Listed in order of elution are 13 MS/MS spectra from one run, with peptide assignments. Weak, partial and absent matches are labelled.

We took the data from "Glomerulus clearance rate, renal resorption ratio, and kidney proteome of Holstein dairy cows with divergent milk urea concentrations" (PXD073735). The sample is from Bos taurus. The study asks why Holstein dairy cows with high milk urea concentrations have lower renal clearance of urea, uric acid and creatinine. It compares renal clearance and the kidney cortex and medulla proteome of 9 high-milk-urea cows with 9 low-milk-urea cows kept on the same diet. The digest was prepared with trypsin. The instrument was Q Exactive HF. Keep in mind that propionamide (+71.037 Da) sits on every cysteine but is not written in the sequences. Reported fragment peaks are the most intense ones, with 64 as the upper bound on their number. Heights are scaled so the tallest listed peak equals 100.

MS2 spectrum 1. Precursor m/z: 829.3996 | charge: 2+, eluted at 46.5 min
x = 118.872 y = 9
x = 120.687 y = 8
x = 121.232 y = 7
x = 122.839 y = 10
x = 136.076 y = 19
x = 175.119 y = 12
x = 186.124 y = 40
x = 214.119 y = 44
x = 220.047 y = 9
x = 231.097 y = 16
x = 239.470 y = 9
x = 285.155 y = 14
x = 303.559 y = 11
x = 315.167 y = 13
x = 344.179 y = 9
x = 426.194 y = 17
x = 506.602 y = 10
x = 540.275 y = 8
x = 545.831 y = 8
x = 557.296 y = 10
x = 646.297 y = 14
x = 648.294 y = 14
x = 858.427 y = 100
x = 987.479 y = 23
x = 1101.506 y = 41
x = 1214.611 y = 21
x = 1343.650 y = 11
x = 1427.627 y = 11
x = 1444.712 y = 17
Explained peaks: y1 +R = 175.119; y5 = 648.294; y7 +PL = 858.427; y8 +E = 987.479; y9 +N = 1101.506; y10 +L = 1214.611; y11 +E = 1343.650; y12 +T = 1444.712; b2 +NV = 214.119; b3 +T = 315.167; b5 +EL = 557.296; b4-H2O = 426.194; b5-NH3 = 540.275; a2 = 186.124; internal-TE = 231.097; internal-TEL = 344.179
Hits:
1. NVTELNEPLSNEE[Methyl]R	tentative
2. NVTELNEPLSNE[Methyl]ER	tentative
The peaks do not settle the modification site.
From protein: 14-3-3 protein gamma (YWHAG, P68252)

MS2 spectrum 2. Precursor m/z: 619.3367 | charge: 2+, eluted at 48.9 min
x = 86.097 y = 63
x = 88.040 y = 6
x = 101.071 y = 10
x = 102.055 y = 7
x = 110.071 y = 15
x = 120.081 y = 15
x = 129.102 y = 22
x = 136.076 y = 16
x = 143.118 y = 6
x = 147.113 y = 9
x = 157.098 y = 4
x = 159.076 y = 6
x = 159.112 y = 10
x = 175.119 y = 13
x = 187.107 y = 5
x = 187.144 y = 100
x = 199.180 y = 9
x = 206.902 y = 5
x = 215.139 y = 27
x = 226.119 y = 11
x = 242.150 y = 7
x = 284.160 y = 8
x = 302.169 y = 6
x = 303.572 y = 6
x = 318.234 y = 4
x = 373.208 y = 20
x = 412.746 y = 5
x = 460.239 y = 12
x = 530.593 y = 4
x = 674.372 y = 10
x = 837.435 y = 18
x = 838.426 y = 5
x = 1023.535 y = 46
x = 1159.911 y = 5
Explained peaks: y1 +K = 147.113; y3 +PE = 373.208; y4 +S = 460.239; y6 +TL = 674.372; y7 +Y = 837.435; y9 +SV = 1023.535; b2 +TI = 215.139; b3 +S = 302.169; y1-H2O = 129.102; b3-H2O = 284.160; a2 = 187.144; internal-SV-CO = 159.112; internal-SV = 187.107; immonium L/I = 86.097; immonium E = 102.055; immonium Y = 136.076
Hits:
1. TISVYTLSPEK	firm
Modified residues: none | Elemental formula: C56H92N12O19 | From protein: Lysophosphatidic acid phosphatase type 6 (ACP6, A6H757) | Residues the ladder does not order: T1-I2, T6-L7, P9-E10

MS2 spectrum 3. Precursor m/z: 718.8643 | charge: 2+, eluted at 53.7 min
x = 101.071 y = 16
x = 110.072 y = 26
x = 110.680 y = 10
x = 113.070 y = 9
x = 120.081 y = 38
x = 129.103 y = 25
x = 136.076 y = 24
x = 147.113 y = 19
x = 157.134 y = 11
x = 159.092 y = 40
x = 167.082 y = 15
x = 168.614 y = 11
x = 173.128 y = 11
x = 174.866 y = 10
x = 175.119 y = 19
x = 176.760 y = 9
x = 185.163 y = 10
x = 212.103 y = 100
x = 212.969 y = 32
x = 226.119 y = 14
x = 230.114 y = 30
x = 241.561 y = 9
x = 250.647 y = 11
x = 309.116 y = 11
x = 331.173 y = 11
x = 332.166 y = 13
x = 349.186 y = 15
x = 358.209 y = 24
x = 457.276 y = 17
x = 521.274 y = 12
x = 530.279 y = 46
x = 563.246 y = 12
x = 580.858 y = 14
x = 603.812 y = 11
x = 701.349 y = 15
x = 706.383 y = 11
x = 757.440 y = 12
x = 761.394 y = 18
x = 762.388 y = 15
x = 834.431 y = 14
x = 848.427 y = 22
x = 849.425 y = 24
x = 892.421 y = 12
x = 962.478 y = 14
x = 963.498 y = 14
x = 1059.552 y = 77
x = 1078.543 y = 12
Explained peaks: y1 +K = 147.113; y4 +GPG = 358.209; y5 +V = 457.276; y8 +TFE = 834.431; y10 +PQ = 1059.552; y10^2 = 530.279; y11^2 +F = 603.812; b3 +GTA = 230.114; y1-H2O = 129.103; y10-H2O^2 = 521.274; b3-H2O = 212.103; internal-PQ = 226.119; immonium Q = 101.071; immonium F = 120.081
Hits:
1. GTAFPQTFEVGPGK as its M+1 isotope	firm
Modified residues: none | Elemental formula: C66H98N16O20 | From protein: Malonyl-CoA-acyl carrier protein transacylase, mitochondrial (MCAT, E1BPG0) | Residues the ladder does not order: G1-A3, P5-Q6, T7-E9, G11-G13

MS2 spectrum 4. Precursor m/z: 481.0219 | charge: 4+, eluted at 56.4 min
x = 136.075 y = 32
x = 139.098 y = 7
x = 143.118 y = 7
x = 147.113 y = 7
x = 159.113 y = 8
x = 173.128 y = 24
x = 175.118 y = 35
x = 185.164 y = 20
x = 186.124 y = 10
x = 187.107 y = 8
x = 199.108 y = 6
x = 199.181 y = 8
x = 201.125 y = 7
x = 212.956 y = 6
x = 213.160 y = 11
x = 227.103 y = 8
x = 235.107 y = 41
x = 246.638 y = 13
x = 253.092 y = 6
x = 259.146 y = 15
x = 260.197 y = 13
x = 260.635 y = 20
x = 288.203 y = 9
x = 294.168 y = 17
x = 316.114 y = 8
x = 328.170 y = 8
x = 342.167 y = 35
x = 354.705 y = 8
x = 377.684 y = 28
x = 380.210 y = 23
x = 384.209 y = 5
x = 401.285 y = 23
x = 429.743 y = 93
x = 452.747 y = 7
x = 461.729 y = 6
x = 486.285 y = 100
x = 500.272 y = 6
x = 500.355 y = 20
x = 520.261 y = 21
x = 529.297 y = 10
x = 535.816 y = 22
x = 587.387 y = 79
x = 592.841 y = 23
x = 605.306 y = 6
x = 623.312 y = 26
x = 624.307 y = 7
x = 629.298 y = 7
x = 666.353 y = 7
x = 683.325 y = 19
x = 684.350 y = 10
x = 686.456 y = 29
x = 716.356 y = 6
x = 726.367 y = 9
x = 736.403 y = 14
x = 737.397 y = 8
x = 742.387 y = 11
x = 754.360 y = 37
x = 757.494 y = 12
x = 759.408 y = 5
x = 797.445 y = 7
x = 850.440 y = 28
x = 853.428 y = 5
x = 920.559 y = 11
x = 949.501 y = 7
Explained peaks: y1 +R = 175.118; y4^2 +ARD = 259.146; y6 +LE = 759.408; y6^2 = 380.210; y7^2 +V = 429.743; y8^2 +I = 486.285; y9^2 +V = 535.816; y10^2 +N = 592.841; b6 = 623.312; b7 +L = 736.403; b8 +N = 850.440; b9 +V = 949.501; y5-NH3 = 629.298; y6-NH3 = 742.387; b6-H2O = 605.306; a2 = 199.181
Hits:
1. LLHDSGLNVIVLEARDR as its M+1 isotope	firm
Modified residues: none | Elemental formula: C83H142N26O26 | From protein: Amine oxidase [flavin-containing] B (MAOB, P56560) | Residues the ladder does not order: L1-G6, L12-E13, A14-D16

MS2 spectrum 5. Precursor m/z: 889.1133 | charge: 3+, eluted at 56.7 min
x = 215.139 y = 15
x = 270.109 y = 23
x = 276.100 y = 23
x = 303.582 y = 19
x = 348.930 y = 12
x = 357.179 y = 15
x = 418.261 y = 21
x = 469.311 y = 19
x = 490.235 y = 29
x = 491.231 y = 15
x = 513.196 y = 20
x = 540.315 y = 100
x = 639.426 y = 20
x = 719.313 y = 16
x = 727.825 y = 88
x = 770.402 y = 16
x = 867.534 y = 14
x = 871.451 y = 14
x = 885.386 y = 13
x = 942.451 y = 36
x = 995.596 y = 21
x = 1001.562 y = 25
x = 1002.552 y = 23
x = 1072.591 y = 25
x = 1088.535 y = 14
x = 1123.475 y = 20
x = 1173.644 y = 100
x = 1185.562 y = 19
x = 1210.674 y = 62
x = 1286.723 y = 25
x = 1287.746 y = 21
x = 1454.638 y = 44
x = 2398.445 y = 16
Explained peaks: y6 = 540.315; y8 +TE = 770.402; y10 +GD = 942.451; y13 +GGE = 1185.562; y16 +PGD = 1454.638; y16^2 = 727.825; b5 = 469.311; b7 +GL = 639.426; b9 +LD = 867.534; b11 +GA = 995.596; b13 +SQ = 1210.674; y16-NH3^2 = 719.313; internal-PGD = 270.109; internal-LDGA = 357.179; internal-PGDGGE = 513.196
Hits:
1. KGALVGLLDGASQPGDGGEGDTEPPAGAK as its M+1 isotope	good
Modified residues: none | Elemental formula: C112H182N32O43 | From protein: ATP-binding cassette sub-family C member 6 (ABCC6, G5E626) | Residues the ladder does not order: K1-V5, G6-L7, L8-D9, G10-A11, S12-Q13, P14-D16, G17-E19, G20-D21, T22-E23, P24-K29

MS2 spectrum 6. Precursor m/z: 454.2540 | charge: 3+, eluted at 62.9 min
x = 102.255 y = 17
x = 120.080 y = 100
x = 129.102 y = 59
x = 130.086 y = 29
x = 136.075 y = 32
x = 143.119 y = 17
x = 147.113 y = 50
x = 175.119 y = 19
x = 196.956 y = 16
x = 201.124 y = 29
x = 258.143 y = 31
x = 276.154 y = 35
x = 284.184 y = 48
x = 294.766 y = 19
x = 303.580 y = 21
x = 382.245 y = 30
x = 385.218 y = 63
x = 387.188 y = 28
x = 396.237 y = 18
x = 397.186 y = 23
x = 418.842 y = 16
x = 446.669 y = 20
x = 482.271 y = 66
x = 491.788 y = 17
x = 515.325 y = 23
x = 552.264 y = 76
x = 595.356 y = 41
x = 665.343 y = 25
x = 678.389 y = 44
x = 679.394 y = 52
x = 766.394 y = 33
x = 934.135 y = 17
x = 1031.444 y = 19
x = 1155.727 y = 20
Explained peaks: y1 +K = 147.113; y2 +E = 276.154; y4 +FE = 552.264; y5 +L = 665.343; y6 +T = 766.394; b3 +IRD = 385.218; b4 +P = 482.271; b5 +L = 595.356; y1-H2O = 129.102; y1-NH3 = 130.086; y2-H2O = 258.143; y3-H2O = 387.188; b6-H2O = 678.389; b7-H2O^2 = 396.237; immonium F = 120.080
Hits:
1. IRDPLTLFEEK	firm
Modified residues: none | Elemental formula: C62H101N15O19 | From protein: Glutamate--cysteine ligase (GCLC, A0A3Q1MN33) | Residues the ladder does not order: I1-D3, F8-E9

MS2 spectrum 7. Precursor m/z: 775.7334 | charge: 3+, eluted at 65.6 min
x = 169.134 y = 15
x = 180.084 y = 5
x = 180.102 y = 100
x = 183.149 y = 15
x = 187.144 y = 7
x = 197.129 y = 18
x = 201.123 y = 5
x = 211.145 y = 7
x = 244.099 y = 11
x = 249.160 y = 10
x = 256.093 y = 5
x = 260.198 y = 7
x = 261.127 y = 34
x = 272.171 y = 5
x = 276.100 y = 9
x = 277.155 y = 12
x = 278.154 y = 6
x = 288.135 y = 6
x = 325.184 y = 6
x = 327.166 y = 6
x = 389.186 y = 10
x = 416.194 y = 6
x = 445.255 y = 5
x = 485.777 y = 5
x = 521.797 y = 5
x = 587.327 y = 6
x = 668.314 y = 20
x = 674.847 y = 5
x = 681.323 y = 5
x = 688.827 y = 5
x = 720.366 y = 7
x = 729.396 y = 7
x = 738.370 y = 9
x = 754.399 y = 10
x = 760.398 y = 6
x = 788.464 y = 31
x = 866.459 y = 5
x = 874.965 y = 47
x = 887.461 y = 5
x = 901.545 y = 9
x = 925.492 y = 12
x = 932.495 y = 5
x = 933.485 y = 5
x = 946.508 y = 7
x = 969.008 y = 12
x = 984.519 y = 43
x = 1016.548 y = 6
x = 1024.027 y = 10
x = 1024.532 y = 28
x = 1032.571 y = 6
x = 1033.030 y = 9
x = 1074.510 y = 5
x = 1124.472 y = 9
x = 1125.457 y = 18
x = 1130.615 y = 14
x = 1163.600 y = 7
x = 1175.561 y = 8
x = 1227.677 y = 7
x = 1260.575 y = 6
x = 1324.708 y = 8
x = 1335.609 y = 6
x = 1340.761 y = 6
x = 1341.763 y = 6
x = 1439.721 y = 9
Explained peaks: y2 +LK = 260.198; y3^2 +L = 187.144; y6 +PW[Trp->Kynurenin]Q = 788.464; y7 +L = 901.545; y9 +ND = 1130.615; y11 +GH = 1324.708; y12 +D = 1439.721; y12^2 = 720.366; y15^2 +PVI = 874.965; y16^2 +T = 925.492; y17^2 +S = 969.008; y18^2 +Q = 1033.030; b2 +LM[Oxidation] = 261.127; b3 +Q = 389.186; y15-NH3^2 = 866.459; y18-H2O^2 = 1024.027; y18-NH3^2 = 1024.532; b2-CH4SO = 197.129; b3-CH4SO = 325.184; parent-CH4SO^3 = 754.399; internal-PW[Trp->Kynurenin]Q = 416.194
Hits:
1. LM[Oxidation]QSTPVIDGHNDLPW[Trp->Kynurenin]QLLK	good
Modified residues: oxidation on M2 and oxidation to kynurenine on W16 | Elemental formula: C103H165N27O32S | From protein: Dipeptidase 1 (DPEP1, Q3SZM7) | Residues the ladder does not order: L1-M2, P6-I8, G10-H11, N12-D13, P15-Q17, L19-K20

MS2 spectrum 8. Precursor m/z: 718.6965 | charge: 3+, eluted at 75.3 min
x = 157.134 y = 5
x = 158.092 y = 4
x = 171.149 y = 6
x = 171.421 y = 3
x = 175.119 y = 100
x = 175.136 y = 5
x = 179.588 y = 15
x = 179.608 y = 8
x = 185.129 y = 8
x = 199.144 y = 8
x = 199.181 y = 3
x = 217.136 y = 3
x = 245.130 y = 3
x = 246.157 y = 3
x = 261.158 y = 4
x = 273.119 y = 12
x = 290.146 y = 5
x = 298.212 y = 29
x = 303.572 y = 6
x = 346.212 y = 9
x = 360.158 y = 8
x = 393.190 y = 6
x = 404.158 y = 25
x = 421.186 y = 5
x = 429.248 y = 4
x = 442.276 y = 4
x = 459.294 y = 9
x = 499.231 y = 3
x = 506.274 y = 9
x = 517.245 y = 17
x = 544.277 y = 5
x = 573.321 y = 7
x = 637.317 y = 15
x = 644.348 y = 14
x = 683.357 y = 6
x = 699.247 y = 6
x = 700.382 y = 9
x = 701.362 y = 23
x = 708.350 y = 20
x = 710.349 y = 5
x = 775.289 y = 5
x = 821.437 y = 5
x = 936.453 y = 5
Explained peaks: y1 +R = 175.119; y2 +A = 246.157; y3 +M[Oxidation] = 393.190; y4 +L = 506.274; y5 +M = 637.317; y6 +A = 708.350; y7 +L = 821.437; y8 +D = 936.453; b2 +VV = 199.144; b3 +F = 346.212; b4 +L = 459.294; y1-NH3 = 158.092; y4-CH4SO = 442.276; y4-NH3^2 = 245.130; y9-NH3^2 = 517.245; a2 = 171.149; internal-LA-CO = 157.134; internal-LA = 185.129; internal-FL = 261.158
Hits:
1. VVFLVNSGSEANDLAMLM[Oxidation]AR as its M+1 isotope	good
Modified residues: oxidation on M18 | Elemental formula: C92H153N25O30S2 | From protein: Alanine--glyoxylate aminotransferase 2, mitochondrial (AGXT2, Q17QF0) | Residues the ladder does not order: V5-N12

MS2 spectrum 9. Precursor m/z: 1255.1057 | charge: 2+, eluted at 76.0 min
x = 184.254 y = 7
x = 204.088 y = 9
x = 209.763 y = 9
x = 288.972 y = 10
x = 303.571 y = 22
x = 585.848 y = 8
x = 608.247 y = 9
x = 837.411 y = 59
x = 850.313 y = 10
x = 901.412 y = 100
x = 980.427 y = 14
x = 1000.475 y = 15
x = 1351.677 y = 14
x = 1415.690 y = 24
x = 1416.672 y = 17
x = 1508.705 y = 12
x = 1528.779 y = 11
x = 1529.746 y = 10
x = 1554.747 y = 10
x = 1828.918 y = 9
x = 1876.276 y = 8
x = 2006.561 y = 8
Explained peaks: y7 = 901.412; y8 +V = 1000.475; y12 = 1415.690; y13 +I = 1528.779; b9 = 980.427; b14 = 1508.705; y7-CH4SO = 837.411; y12-CH4SO = 1351.677; b8-NH3 = 850.313
Hits:
1. TSNSQYDALITSNLVPM[Oxidation]YEAFK as its M+1 isotope	tentative

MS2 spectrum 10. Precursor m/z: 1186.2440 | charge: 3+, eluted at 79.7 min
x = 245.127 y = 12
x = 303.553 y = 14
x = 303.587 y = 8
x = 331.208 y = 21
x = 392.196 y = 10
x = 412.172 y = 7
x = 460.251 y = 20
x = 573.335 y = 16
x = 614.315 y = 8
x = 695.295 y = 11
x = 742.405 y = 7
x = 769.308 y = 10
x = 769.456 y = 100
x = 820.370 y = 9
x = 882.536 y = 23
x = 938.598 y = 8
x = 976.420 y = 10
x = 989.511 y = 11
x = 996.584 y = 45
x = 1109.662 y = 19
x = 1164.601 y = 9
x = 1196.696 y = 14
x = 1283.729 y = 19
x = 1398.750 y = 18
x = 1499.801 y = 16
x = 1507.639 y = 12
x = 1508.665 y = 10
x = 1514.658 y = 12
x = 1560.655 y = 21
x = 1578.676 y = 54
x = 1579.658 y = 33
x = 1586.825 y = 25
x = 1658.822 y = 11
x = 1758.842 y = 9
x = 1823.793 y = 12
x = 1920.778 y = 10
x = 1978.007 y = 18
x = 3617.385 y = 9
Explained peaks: y3 +VGR = 331.208; y4 +E = 460.251; y5 +L = 573.335; y7 +PV = 769.456; y8 +L = 882.536; y9 +N = 996.584; y10 +L = 1109.662; y11 +S = 1196.696; y12 +S = 1283.729; y13 +D = 1398.750; y14 +T = 1499.801; y15 +S = 1586.825; y18 +PFF = 1978.007; y18^2 = 989.511; b7 = 820.370; b14 = 1507.639; b15 +A = 1578.676; b15-H2O = 1560.655; b18-H2O^2 = 976.420; internal-PF = 245.127; internal-PFF = 392.196
Hits:
1. ASTIM[Oxidation]YHPEGESSTAPFFSTDSSLNLPVLEVGR as its M+1 isotope	good
Modified residues: oxidation on M5 | Elemental formula: C156H239N39O54S | From protein: B-cell lymphoma/leukemia 10 (BCL10, Q17QJ6) | Residues the ladder does not order: A1-H7, P8-T14, P16-F18, P27-V28, V31-R33

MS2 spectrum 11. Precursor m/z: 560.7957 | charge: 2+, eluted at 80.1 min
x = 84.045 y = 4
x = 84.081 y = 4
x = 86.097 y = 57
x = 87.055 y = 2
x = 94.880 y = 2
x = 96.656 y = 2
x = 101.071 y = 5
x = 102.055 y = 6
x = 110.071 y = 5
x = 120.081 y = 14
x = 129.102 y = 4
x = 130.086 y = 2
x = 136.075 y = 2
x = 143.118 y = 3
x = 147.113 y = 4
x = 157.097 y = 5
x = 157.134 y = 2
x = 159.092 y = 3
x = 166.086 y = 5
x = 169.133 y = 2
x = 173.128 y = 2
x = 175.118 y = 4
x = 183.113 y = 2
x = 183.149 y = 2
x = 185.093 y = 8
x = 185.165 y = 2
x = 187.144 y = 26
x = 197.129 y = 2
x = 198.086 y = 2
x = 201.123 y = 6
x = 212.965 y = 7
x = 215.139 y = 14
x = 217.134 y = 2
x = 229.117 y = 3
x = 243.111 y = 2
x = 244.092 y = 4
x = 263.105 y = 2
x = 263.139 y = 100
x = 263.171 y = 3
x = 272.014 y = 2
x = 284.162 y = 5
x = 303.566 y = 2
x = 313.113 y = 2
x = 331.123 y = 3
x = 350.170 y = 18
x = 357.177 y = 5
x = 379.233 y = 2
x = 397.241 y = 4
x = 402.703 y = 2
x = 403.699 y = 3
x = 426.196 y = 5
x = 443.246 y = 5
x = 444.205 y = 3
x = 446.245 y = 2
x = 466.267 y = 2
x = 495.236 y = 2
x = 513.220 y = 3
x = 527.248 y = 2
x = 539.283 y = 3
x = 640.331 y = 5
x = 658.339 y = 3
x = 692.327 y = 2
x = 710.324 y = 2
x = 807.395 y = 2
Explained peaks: y1 +F = 166.086; y2 +P = 263.139; y3 +S = 350.170; b2 +TI = 215.139; b4 +LD = 443.246; b6 +QS = 658.339; b2-H2O = 197.129; b6-H2O = 640.331; a2 = 187.144; internal-SP-CO = 157.097; internal-SI-CO = 173.128; internal-SI-H2O = 183.113; internal-SP = 185.093; internal-SI = 201.123; internal-LD = 229.117; internal-DQ = 244.092; internal-DQS-H2O = 313.113; internal-DQS = 331.123; internal-LDQ = 357.177; internal-LDQS = 444.205; immonium Q-NH3 = 84.045; immonium L/I = 86.097; immonium Q = 101.071; immonium F = 120.081
Hits:
1. TILDQSISPF	firm
Modified residues: none | Elemental formula: C51H81N11O17 | From protein: Sulfotransferase (SULT1C2, A0ABI0NTS0) | Residues the ladder does not order: T1-I2, L3-D4, Q5-S6

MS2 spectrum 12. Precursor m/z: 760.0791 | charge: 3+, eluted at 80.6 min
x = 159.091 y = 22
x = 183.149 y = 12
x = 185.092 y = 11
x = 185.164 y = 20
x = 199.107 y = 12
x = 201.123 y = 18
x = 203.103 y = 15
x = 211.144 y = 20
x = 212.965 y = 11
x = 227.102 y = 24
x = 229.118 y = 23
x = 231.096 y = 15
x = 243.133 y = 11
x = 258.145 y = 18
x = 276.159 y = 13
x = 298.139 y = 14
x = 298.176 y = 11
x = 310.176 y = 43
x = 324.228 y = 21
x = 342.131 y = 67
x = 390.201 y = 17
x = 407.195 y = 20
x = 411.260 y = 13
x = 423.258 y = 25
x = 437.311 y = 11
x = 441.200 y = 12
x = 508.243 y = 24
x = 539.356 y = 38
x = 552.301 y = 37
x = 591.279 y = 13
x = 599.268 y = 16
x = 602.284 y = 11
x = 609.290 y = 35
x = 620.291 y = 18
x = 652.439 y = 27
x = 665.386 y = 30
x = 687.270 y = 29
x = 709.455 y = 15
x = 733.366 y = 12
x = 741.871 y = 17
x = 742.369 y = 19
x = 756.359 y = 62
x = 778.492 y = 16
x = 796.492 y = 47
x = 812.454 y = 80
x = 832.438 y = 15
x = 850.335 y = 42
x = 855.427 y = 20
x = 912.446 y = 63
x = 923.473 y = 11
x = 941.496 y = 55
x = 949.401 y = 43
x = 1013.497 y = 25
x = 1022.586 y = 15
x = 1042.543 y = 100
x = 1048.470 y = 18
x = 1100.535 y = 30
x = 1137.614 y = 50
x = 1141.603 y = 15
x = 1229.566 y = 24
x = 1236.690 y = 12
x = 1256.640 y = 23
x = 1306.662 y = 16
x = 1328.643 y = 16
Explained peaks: y2 +YK = 310.176; y3 +I = 423.258; y4 +E = 552.301; y5 +L = 665.386; y6 +F = 812.454; y7 +E = 941.496; y8 +T = 1042.543; y9 +V = 1141.603; y10 +D = 1256.640; y12^2 +PE = 741.871; b5 = 539.356; b6 +L = 652.439; b7 +G = 709.455; b8 +S = 796.492; b10 +PE = 1022.586; b11 +D = 1137.614; b12 +V = 1236.690; b2-NH3 = 199.107; internal-PI-CO = 183.149; internal-SP = 185.092; internal-VT = 201.123; internal-TE-CO = 203.103; internal-PI = 211.144; internal-PE = 227.102; internal-TE = 231.096; internal-LE = 243.133; internal-LGS = 258.145; internal-SPI = 298.176; internal-PII = 324.228; internal-PED = 342.131; internal-EFL = 390.201; internal-SPII = 411.260; internal-PIIL = 437.311; internal-PEDV = 441.200; y12^2 isotope = 742.369
Hits:
1. KSPIILGSPEDVTEFLEIYK	firm
Modified residues: none | Elemental formula: C106H168N22O33 | Residues the ladder does not order: K1-I5, P9-E10, Y19-K20

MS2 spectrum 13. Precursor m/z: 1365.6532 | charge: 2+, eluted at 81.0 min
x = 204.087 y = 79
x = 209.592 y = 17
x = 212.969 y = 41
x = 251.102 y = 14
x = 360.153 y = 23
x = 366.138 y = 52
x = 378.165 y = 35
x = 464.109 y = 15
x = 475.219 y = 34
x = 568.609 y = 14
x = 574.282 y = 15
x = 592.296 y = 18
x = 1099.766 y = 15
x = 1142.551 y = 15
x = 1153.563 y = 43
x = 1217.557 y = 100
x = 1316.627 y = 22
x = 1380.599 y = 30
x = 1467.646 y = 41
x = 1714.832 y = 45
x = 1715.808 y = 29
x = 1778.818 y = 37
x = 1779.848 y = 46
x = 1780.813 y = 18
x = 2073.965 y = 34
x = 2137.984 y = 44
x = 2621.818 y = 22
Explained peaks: y10 = 1217.557; y12 +SY = 1467.646; y18 = 2137.984; b3 +VDY = 378.165; b5 +LT = 592.296; y10-CH4SO = 1153.563; y11-CH4SO = 1316.627; y15-CH4SO = 1714.832; b3-H2O = 360.153; b5-H2O = 574.282
Hits:
1. VDYLTPDFPTLSYPNYYSLM[Oxidation]TGR as its M+1 isotope	good
Modified residues: oxidation on M20 | Elemental formula: C126H181N27O39S | From protein: Glycerophosphocholine choline phosphodiesterase ENPP6 (ENPP6, F1N5C8) | Residues the ladder does not order: V1-Y3, L4-T5, P6-L11, S12-Y13, P14-R23